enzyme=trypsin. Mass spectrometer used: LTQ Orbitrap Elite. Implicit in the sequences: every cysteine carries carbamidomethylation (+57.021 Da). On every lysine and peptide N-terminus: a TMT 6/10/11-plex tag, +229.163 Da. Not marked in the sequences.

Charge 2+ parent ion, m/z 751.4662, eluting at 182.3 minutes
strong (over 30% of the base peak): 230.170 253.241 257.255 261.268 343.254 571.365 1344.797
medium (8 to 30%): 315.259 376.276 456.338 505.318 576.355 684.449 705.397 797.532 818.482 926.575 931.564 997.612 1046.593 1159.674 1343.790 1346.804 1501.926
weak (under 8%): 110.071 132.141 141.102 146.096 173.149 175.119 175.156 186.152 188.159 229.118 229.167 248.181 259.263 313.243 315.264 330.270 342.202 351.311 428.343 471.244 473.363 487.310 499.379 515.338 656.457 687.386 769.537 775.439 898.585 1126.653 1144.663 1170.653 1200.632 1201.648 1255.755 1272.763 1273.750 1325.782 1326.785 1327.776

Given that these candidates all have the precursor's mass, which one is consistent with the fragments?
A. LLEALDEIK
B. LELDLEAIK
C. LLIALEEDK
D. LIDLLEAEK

Pick D, LIDLLEAEK.

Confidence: 99%
Ions assigned:
230.170  intact tag
571.365  b3
343.254  b1
684.449  b4
315.259  a1
926.575  b6
576.355  y3
797.532  b5
1046.593  y7
376.276  y1
1501.926  parent
1159.674  y8
931.564  y6
705.397  y4
818.482  y5
456.338  b2
505.318  y2
997.612  b7
1126.653  b8
656.457  a4
769.537  a5
342.202  int. IDL
428.343  a2
687.386  y4-H2O
229.118  int. ID
898.585  a6
471.244  int. DLLE
487.310  y2-H2O